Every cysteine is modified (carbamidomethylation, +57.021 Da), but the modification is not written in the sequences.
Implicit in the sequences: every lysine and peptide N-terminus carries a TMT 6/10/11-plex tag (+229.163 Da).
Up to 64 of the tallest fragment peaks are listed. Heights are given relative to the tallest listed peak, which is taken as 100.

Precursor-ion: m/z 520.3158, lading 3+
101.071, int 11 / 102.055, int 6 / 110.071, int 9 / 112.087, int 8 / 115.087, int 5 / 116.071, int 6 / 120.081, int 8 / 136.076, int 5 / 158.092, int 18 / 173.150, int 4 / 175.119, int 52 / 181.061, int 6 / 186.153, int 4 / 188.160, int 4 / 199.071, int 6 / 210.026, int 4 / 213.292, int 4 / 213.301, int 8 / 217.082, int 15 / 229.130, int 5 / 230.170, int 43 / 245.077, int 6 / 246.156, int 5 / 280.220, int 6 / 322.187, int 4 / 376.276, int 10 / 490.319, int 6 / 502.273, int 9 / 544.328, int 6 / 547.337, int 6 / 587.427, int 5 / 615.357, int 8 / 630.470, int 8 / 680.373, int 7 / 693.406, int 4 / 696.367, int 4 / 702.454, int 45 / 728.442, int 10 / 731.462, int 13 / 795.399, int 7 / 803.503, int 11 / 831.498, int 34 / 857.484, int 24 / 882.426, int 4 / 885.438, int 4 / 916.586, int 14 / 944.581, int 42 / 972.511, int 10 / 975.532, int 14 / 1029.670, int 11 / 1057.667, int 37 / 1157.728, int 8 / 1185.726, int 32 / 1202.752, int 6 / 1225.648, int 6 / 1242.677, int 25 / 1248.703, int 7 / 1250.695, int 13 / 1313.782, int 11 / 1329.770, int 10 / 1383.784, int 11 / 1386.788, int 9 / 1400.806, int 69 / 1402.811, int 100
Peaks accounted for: 175.12 = y_1 +R, 246.16 = y_2 +A, 502.27 = y_4 +QQ, 615.36 = y_5 +L, 728.44 = y_6 +L, 857.48 = y_7 +E, 972.51 = y_8 +D, 587.43 = b_1 +K, 702.45 = b_2 +D, 831.50 = b_3 +E, 944.58 = b_4 +L, 1057.67 = b_5 +L, 1185.73 = b_6 +Q, 1313.78 = b_7 +Q, 158.09 = y_1-17, 229.13 = y_2-17, 803.50 = a_3, 916.59 = a_4, 1029.67 = a_5, 1157.73 = a_6, 101.07 = immonium Q, 102.06 = immonium E, 112.09 = immonium R-17, 230.17 = intact tag
Sequences that fit:
- KDELLQQAR - 99%
Monoisotopic mass: 1557.9244 Da
Matched intensity: 50%
Cleavages seen: 8 of 8
Observed mass: 1557.926 Da
Residues whose order the peaks leave open: none

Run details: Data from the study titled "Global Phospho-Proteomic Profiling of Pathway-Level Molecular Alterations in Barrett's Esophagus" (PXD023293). The sample analysed here came from Homo sapiens. Recorded for this sample: material: esophageal biopsy; multiplexed: Barrett's esophagus, paired adjacent normal and non-Barrett's control biopsies. The protease used was trypsin. Instrument = Q Exactive HF-X. Fragment peaks have been charge-reduced to 1+ wherever their charge could be determined.